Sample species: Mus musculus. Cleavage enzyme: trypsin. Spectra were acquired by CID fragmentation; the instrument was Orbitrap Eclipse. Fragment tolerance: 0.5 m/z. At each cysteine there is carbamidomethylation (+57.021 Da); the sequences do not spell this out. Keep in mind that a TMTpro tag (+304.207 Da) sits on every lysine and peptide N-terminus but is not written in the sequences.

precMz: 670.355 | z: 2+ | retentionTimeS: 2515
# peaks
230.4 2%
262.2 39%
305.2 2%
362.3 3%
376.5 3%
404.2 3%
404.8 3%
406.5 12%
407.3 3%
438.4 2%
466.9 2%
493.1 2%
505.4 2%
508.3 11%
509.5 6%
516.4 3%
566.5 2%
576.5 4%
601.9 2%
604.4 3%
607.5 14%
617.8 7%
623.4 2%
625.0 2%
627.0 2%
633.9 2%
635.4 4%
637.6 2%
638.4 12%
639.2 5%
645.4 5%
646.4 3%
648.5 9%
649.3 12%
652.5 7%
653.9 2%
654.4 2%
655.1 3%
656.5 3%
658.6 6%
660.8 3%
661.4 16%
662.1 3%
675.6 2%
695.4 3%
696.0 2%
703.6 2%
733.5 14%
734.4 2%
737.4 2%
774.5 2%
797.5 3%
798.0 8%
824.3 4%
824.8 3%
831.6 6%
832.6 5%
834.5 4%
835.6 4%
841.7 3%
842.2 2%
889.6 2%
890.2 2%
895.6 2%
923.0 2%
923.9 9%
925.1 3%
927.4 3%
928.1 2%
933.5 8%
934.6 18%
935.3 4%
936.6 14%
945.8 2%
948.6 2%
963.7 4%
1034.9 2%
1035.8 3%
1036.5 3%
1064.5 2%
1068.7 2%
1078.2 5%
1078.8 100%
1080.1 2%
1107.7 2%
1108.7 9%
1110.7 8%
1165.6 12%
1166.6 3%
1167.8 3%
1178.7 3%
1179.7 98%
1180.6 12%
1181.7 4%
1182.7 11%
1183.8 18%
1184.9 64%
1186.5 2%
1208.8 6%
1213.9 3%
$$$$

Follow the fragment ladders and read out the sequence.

The neutral mass is 1338.695 Da for the 2+ precursor at m/z 670.355.

The y series is read from the C-terminus and starts from water plus a proton (19.018):
y2 262.2: +243.2 = a gap, perhaps D + Q, or E + N, or G + W, or R + S
y? 607.5: +345.3 = residues not identified by this step
y? 835.6: +228.1 = a gap, perhaps D + L/I, or E + V, or M + P, or N + N
y? 936.6: +101.0 = T
Going from the last y ion to the whole peptide (MH+): 403.1 = V with the terminal +304.21

The b ions, taken from the N-terminus, build up from a proton (1.007):
b1 404.2: +403.2 = V with the terminal +304.21
b3 604.4: +200.2 = a gap, perhaps A + E, or L/I + S, or T + V
b4 733.5: +129.1 = E
b5 834.5: +101.0 = T
b6 963.7: +129.2 = E
b7 1078.8: +115.1 = D
b8 1165.6: +86.8 = S
Last b -> MH+ - H2O (whole peptide): 156.1 = R

b 604.4 plus y 835.6 differs from the neutral mass plus two protons by 99.3 = V

The sequence assigned to this spectrum is VTVETEDSR, and its computed mass is 1338.695 Da.

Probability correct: 0.99
Peak annotations: b7 at 1078.8, y2 at 262.2, p-18^2 at 661.4, y8 at 936.6, b4 at 733.5, y5 at 607.5, b8 at 1165.6, b6 at 963.7, y7 at 835.6, b5 at 834.5, a3 at 576.5, a1 at 376.5, b3 at 604.4, b8 M+1 at 1166.6, b1 at 404.2, b4 M+1 at 734.4